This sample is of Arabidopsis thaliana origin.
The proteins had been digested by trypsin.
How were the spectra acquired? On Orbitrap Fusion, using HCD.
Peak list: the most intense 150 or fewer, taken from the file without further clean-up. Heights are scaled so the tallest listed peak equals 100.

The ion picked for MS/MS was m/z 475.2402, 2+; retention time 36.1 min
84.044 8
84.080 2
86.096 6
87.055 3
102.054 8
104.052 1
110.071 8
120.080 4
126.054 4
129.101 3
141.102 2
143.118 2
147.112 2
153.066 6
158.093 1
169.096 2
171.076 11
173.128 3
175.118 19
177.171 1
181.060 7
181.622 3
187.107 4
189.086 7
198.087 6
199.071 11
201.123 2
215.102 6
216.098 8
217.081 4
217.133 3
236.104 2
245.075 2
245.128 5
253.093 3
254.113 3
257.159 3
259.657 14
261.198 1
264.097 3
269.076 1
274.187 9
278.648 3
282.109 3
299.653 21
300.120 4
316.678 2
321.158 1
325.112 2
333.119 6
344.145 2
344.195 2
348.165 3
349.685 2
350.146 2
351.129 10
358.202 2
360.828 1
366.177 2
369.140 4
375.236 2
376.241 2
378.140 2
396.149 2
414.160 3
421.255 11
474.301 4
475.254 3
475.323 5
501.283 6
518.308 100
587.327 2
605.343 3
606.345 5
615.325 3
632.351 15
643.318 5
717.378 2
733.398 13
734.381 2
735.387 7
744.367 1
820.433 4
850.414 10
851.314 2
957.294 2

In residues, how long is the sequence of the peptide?
It has 8 residues.

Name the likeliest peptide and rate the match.
ESTNPFVR [confident]

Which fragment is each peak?
imm. E-H2O at 84.044 | imm. N at 87.055 | a1+ at 102.054 | imm. F at 120.080 | y1-NH3+ at 158.093 | y1+ at 175.118 | a2+ at 189.086 | internal-TN-H2O at 198.087 | b2-H2O+ at 199.071 | internal-TN at 216.098 | b2+ at 217.081 | internal-PF-CO at 217.133 | internal-PF at 245.128 | y2-NH3+ at 257.159 | y4++ at 259.657 | y2+ at 274.187 | b3-H2O+ at 300.120 | y5++ at 316.678 | internal-PFV at 344.195 | b4-H2O+ at 414.160 | y3+ at 421.255 | y4-NH3+ at 501.283 | y4+ at 518.308 | y5-NH3+ at 615.325 | y5+ at 632.351 | y6+ at 733.398 | y7+ at 820.433

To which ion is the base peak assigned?
Peak at m/z 518.308, assigned y4+: the last 4 residues (PFVR), charge 1+.